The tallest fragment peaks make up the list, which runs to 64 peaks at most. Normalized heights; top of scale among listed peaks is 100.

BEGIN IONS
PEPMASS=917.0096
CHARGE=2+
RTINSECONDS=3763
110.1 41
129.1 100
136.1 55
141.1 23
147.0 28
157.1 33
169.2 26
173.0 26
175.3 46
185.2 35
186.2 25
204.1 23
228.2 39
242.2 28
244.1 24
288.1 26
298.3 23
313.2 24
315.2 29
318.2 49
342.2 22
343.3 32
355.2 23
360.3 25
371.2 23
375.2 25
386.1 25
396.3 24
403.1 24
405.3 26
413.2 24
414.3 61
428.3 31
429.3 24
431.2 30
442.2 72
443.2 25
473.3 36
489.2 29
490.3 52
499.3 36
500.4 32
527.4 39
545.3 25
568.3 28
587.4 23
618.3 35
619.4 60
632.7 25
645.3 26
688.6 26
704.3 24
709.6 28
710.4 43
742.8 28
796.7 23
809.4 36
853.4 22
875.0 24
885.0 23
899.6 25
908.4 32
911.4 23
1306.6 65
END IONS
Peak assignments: y1 (147.0) | y2 (204.1) | y5 (490.3) | y7 (710.4) | y8 (809.4) | y13 (1306.6) | y16(2+) (796.7) | b2 (242.2) | b3 (313.2) | b4 (428.3) | b5 (527.4) | b9 (911.4) | y1-H2O (129.1) | y4-H2O (371.2) | y5-NH3 (473.3) | a5 (499.3) | precursor-H2O(2+) (908.4) | Imm-Y (136.1)
Call: IKADVPTVSLVGYTNAGK
Certainty: confident, 99%
Formula: C82H137N21O26; Precursor error: +0.2 ppm; Bond coverage: 10 of 17; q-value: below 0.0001; Order not fixed by the main ion series: I1-K2, P6-S9, G12-Y13, T14-A16

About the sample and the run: Species of origin: Salmonella phage SPN3US. Digestion protease: trypsin. Instrument = Orbitrap Fusion Lumos. Fragment tolerance: 0.5 m/z.